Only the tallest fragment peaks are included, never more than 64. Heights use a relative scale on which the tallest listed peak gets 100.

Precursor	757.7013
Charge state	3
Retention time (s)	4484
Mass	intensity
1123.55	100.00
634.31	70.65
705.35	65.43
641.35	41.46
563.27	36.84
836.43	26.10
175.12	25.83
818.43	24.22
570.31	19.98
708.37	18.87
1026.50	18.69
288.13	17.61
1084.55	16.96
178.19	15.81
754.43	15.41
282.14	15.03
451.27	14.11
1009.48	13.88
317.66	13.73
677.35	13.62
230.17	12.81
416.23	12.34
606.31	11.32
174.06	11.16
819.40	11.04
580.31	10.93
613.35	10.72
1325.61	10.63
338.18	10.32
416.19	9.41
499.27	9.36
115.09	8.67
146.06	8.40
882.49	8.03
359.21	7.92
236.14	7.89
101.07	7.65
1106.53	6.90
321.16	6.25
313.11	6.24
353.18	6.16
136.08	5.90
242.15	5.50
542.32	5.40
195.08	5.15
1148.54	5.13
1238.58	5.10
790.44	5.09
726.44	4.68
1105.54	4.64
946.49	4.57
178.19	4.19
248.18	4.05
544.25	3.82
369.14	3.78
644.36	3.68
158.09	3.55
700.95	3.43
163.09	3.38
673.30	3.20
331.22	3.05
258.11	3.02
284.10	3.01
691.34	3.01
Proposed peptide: [+229.1629]-EGM[+15.9949]AALQSDPW[+3.9949]QQELYR, 90%
Calculated monoisotopic mass: 2270.0840 Da
Share of listed intensity explained: 83%
Bonds covered: 16 of 16
Species: Homo sapiens
Precursor neutral mass: 2270.082 Da
Order not shown by the fragments: none
Labelled peaks:
| m/z | ion |
|---|---|
| 101.07 | immonium Q |
| 136.08 | immonium Y |
| 158.09 | y1-NH3 |
| 175.12 | y1 |
| 230.17 | cleaved tag |
| 242.15 | internal LQ |
| 258.11 | internal QE |
| 288.13 | internal PW[+3.9949] |
| 321.16 | y2-NH3 |
| 331.22 | a1 |
| 338.18 | y2 |
| 359.21 | b1 |
| 416.19 | internal PW[+3.9949]Q |
| 416.23 | b2 |
| 451.27 | y3 |
| 499.27 | b3-CH4SO |
| 544.25 | internal PW[+3.9949]QQ |
| 563.27 | b3 |
| 570.31 | b4-CH4SO |
| 580.31 | y4 |
| 606.31 | a4 |
| 634.31 | b4 |
| 641.35 | b5-CH4SO |
| 673.30 | internal PW[+3.9949]QQE |
| 677.35 | a5 |
| 691.34 | y5-NH3 |
| 705.35 | b5 |
| 708.37 | y5 |
| 754.43 | b6-CH4SO |
| 790.44 | a6 |
| 818.43 | b6 |
| 819.40 | y13++ |
| 836.43 | y6 |
| 882.49 | b7-CH4SO |
| 946.49 | b7 |
| 1009.48 | y7-NH3 |
| 1026.50 | y7 |
| 1084.55 | b9-CH4SO |
| 1105.54 | y8-H2O |
| 1106.53 | y8-NH3 |
| 1123.55 | y8 |
| 1148.54 | b9 |
| 1238.58 | y9 |
| 1325.61 | y10 |

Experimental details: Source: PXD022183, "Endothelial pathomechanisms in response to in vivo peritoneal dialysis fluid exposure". Biological source: Homo sapiens. Proteins were digested with trypsin. MS instrument: Q Exactive | fragmentation: HCD.